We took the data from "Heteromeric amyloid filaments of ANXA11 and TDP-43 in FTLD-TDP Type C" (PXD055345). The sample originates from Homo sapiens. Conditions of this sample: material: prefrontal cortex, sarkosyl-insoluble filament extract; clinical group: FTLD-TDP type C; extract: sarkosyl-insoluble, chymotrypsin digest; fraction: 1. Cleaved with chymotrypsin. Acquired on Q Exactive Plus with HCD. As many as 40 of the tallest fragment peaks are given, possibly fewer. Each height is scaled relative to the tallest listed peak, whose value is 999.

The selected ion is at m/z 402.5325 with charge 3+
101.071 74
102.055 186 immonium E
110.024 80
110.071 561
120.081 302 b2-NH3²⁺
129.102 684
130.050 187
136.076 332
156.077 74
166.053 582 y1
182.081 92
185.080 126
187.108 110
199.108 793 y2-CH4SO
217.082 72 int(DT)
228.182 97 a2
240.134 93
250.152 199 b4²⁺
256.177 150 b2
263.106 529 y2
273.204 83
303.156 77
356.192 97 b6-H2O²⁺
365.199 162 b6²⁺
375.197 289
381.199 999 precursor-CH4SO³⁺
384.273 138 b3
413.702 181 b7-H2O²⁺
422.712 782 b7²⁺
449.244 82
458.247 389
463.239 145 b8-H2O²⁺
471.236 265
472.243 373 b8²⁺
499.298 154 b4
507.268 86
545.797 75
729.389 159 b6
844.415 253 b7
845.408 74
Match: RVKDTEDVPM[Oxidation]
ID confidence: high
Next best: -
Modifications: oxidation on M10
Calculated monoisotopic mass: 1204.5758 Da
Precursor error: -0.1 ppm
Backbone bonds with an ion: 7 of 9
Order not fixed by the main ion series: R1-V2, T5-E6